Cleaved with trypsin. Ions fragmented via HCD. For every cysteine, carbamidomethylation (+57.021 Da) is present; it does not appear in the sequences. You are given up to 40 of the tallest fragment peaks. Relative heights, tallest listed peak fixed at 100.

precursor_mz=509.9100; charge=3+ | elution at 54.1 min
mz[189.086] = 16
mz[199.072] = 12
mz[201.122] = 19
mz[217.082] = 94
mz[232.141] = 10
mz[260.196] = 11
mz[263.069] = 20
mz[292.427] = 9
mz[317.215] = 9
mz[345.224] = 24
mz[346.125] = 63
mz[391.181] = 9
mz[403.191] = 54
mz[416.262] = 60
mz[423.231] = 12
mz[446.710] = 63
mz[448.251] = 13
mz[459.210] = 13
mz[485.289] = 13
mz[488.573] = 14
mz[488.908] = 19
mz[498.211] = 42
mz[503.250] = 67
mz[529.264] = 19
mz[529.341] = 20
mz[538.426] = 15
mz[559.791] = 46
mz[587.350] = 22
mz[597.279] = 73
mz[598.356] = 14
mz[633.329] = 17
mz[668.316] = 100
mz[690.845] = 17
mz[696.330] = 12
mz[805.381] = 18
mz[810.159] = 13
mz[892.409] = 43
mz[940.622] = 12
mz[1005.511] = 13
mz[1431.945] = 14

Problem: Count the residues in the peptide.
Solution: Its length is 12 residues.

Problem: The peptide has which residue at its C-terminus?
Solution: That is arginine (R).

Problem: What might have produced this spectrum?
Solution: M[+15.9949]DFILSHAVYCR (very high, 99%)

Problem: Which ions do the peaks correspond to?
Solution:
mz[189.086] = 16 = unassigned
mz[199.072] = 12 = b2-64
mz[201.122] = 19 = LS internal
mz[217.082] = 94 = unassigned
mz[232.141] = 10 = unassigned
mz[260.196] = 11 = unassigned
mz[263.069] = 20 = b2
mz[292.427] = 9 = unassigned
mz[317.215] = 9 = unassigned
mz[345.224] = 24 = unassigned
mz[346.125] = 63 = unassigned
mz[391.181] = 9 = unassigned
mz[403.191] = 54 = y6^2+
mz[416.262] = 60 = unassigned
mz[423.231] = 12 = unassigned
mz[446.710] = 63 = y7^2+
mz[448.251] = 13 = unassigned
mz[459.210] = 13 = unassigned
mz[485.289] = 13 = unassigned
mz[488.573] = 14 = parent-64^3+
mz[488.908] = 19 = parent-64^3+ isotope
mz[498.211] = 42 = y3
mz[503.250] = 67 = y8^2+
mz[529.264] = 19 = unassigned
mz[529.341] = 20 = unassigned
mz[538.426] = 15 = unassigned
mz[559.791] = 46 = y9^2+
mz[587.350] = 22 = unassigned
mz[597.279] = 73 = y4
mz[598.356] = 14 = unassigned
mz[633.329] = 17 = y10^2+
mz[668.316] = 100 = y5
mz[690.845] = 17 = y11^2+
mz[696.330] = 12 = unassigned
mz[805.381] = 18 = y6
mz[810.159] = 13 = unassigned
mz[892.409] = 43 = y7
mz[940.622] = 12 = unassigned
mz[1005.511] = 13 = unassigned
mz[1431.945] = 14 = unassigned

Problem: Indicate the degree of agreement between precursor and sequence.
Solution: Theory gives m/z 509.9076; the error is then +4.7 ppm.